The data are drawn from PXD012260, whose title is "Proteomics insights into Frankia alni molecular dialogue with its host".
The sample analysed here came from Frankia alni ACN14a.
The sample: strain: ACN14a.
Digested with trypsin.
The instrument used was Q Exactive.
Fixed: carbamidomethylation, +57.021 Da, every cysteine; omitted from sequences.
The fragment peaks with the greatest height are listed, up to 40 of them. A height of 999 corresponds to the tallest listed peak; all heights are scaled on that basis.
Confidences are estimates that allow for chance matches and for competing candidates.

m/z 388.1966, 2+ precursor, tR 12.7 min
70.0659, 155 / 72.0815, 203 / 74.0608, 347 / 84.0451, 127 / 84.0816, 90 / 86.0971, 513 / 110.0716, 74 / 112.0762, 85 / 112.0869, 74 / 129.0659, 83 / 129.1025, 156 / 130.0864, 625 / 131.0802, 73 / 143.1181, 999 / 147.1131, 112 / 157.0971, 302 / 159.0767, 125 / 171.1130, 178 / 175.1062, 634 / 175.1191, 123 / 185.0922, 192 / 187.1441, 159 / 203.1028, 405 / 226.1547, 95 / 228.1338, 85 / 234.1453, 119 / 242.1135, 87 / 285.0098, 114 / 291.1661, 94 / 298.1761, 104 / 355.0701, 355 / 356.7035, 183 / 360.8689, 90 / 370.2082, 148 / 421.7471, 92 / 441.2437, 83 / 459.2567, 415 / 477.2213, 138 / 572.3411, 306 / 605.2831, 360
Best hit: GIGAACAR, 99%
Formula: C30H54N12O10S; Monoisotopic mass: 774.3807 Da; Mass error: -2.6 ppm; Explained intensity: 30%; Observed mass: 774.379 Da
Fragment ions: 86.0971 (imm. L/I); 112.0869 (imm. R-NH3); 143.1181 (a2); 171.1130 (b2); 175.1191 (y1); 228.1338 (b3); 370.2082 (b5); 477.2213 (y4); 605.2831 (y6)